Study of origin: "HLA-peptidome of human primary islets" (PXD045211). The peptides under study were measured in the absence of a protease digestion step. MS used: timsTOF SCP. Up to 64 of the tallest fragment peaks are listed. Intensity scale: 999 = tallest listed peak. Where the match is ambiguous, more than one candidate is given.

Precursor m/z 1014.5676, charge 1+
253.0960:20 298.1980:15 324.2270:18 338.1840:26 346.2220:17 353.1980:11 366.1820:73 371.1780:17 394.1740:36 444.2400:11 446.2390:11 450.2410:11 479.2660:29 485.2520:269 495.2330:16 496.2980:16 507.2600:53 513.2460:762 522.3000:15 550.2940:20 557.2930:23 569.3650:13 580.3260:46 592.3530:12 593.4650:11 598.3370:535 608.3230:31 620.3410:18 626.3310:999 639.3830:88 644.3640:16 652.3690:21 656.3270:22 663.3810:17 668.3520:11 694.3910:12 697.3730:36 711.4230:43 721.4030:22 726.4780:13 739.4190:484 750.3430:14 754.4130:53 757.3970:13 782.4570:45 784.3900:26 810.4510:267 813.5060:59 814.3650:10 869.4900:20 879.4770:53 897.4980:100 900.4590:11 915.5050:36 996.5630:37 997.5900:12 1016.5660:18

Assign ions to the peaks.
639.38 y6, 754.41 y7, 513.25 b4, 626.33 b5, 739.42 b6, 810.45 b7, 495.23 b4-H2O, 608.32 b5-H2O, 721.40 b6-H2O, 879.48 b8-H2O, 485.25 a4, 598.34 a5, 711.42 a6, 782.46 a7, 996.56 precursor-H2O, 253.10 int DH, 366.18 int LDH, 479.27 int LDHI

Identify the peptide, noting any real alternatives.
1) FLDHIIASV: 0.99

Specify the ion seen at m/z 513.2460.
That peak, m/z 513.2460, is b4: the first 4 residues (FLDH), charge 1+.

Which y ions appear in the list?
y6 and y7.

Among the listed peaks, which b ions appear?
b4, b5, b6 and b7.

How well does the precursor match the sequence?
We calculate m/z 1014.5619, so the error is +5.7 ppm.